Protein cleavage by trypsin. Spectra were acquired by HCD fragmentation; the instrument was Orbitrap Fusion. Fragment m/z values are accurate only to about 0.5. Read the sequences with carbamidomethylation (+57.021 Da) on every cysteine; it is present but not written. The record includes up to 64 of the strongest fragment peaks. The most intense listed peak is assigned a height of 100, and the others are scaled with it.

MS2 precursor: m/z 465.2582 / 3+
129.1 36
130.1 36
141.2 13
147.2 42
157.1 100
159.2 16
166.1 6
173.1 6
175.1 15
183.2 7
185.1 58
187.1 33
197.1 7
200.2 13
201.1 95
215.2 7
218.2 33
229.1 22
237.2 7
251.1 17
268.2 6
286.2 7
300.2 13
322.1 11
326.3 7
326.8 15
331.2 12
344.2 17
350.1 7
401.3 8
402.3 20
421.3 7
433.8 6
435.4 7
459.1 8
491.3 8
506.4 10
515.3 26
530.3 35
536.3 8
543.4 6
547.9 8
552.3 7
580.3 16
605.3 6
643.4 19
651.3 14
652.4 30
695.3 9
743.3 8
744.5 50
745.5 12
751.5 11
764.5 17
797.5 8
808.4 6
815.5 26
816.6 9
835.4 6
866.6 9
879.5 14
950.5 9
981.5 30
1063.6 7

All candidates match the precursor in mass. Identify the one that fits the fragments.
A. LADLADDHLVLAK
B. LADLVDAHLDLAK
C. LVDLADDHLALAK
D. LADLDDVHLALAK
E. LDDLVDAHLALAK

D, that is, LADLDDVHLALAK. Ion types: b and y; matched: 13 for A, 12 for B, 10 for C, 20 for D and 12 for E.

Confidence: confident
Fragment assignments: 147.2 [y1], 218.2 [y2], 331.2 [y3], 166.1 [y3 2+], 402.3 [y4], 515.3 [y5], 652.4 [y6], 326.8 [y6 2+], 751.5 [y7], 866.6 [y8], 433.8 [y8 2+], 981.5 [y9], 491.3 [y9 2+], 547.9 [y10 2+], 605.3 [y11 2+], 185.1 [b2], 300.2 [b3], 643.4 [b6], 322.1 [b6 2+], 879.5 [b8], 1063.6 [b10], 129.1 [y1-H2O], 200.2 [y2-H2O], 201.1 [y2-NH3], 157.1 [a2]